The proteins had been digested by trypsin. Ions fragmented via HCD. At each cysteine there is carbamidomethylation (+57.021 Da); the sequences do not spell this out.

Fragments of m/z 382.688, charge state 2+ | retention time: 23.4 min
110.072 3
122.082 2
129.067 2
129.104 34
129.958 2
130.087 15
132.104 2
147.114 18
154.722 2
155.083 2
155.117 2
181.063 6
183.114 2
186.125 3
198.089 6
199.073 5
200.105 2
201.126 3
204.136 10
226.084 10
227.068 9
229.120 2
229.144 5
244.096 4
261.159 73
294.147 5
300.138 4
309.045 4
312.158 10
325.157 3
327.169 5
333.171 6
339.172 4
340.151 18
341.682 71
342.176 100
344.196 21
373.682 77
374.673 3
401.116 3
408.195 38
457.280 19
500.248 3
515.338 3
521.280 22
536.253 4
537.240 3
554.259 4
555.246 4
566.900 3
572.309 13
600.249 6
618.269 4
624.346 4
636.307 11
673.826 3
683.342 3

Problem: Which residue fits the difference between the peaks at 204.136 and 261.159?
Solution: With a residue mass of 57.021, glycine (G) matches the gap of 57.023.

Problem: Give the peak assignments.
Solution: 147.114 is y1; 204.136 is y2; 261.159 is y3; 408.195 is y4; 521.280 is y5; 636.307 is y6; 244.096 is b2; 129.104 is y1-H2O; 130.087 is y1-NH3; 186.125 is y2-H2O; 344.196 is y4-CH4SO; 457.280 is y5-CH4SO; 572.309 is y6-CH4SO; 226.084 is b2-H2O; 227.068 is b2-NH3; 339.172 is b3-H2O; 340.151 is b3-NH3; 554.259 is b6-CH4SO; 600.249 is b6-H2O; 373.682 is parent-H2O^2; 201.126 is DL-CO internal; 229.120 is DL internal

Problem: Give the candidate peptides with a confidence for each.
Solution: QDLM[+15.9949]GGK (near certain)

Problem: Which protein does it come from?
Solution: Dual specificity testis-specific protein kinase 2 (TESK2, Q96S53), residues 406 to 412.

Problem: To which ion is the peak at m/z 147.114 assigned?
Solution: Identity of m/z 147.114: y1 - the last residue (K), charge 1+.